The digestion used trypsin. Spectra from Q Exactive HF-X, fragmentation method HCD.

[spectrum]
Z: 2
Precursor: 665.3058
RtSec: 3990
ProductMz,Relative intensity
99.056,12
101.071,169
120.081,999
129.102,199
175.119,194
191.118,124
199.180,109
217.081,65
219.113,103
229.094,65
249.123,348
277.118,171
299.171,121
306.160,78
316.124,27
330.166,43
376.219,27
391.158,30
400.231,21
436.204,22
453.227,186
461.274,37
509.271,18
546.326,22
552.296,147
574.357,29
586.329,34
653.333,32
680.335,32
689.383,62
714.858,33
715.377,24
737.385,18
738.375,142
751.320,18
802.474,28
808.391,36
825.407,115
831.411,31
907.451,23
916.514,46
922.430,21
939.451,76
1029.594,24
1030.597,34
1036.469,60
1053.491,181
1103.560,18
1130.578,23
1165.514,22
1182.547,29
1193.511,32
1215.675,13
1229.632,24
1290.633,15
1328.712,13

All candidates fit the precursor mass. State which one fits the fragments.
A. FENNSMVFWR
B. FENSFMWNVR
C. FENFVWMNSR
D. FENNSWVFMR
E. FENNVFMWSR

It's D: FENNSWVFMR. Matched b and y fragment ions: 8 for A, 6 for B, 6 for C, 10 for D and 7 for E.

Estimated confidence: 0.99
Marked peaks: imm. F (120.081), a2 (249.123), y1 (175.119), y3 (453.227), y8 (1053.491), b2 (277.118), y4 (552.296), y5 (738.375), y6 (825.407), y2 (306.160), y7 (939.451), internal NN (229.094), y8-NH3 (1036.469), b3 (391.158), internal NNS (316.124), y3-NH3 (436.204), y9-NH3 (1165.514), y7-NH3 (922.430)
Probable co-eluting peptide: LGQLNIDISNIK/2 at m/z 664.38, with b3 (299.171), y4 (461.274), y5 (574.357), y6 (689.383), y8 (916.514), y9 (1029.594)